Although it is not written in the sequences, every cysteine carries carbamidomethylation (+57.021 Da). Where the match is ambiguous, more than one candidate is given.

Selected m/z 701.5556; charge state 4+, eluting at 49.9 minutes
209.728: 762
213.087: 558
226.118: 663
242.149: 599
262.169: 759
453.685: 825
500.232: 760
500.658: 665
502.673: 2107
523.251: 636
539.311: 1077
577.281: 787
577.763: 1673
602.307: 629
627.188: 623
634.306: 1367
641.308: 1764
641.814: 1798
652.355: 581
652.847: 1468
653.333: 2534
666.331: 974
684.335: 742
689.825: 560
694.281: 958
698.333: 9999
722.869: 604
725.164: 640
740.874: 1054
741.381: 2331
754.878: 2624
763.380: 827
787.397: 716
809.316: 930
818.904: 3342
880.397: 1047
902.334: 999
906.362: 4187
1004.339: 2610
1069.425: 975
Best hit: AGIPQHHPPM[Oxidation]AQNLQYPDDS[Phospho]DDEK[Label:2H(4)]
P(correct): 90%
Molecular formula: C115H168[2H]4N33O45PS
Error: +1.4 ppm
Intensity explained: 68%
Neutral mass: 2802.193 Da
Order not shown by the fragments: A1-I3, P4-H7, P8-A11, P17-K24
Assignments: y8+ (1004.34); y8++ (502.67); b3+ (242.15); b7+ (741.38); b11++ (577.28); b12++ (641.31); b13++ (698.33); b14++ (754.88); b15++ (818.90); y2-H2O+ (262.17); y6-H3PO4+ (694.28); y7-H3PO4+ (809.32); y8-H3PO4+ (906.36); y8-H3PO4++ (453.69); y9-H3PO4+ (1069.43); b13-NH3++ (689.83); PD internal (213.09); PQ internal (226.12); PQHH internal (500.23); PDDS[Phospho]DD internal (725.16); b12++ isotope (641.81)

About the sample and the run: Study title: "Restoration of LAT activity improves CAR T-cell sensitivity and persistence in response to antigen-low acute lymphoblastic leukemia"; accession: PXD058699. The sample derives from Homo sapiens. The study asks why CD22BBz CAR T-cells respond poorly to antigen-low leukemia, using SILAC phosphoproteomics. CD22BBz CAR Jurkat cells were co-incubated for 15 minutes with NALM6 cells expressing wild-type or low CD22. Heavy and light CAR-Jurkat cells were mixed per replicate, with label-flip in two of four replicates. Experimental condition: strain: Jurkat (CD22BBz CAR clone) co-incubated with NALM6; material: cells; time: 15 min co-incubation; extract: phosphopeptides (TiO2 and Fe-NTA enrichment); fraction: high pH fraction 5. Peptides were generated by digestion with trypsin. Mass spectrometer Q Exactive HF-X, fragmentation HCD.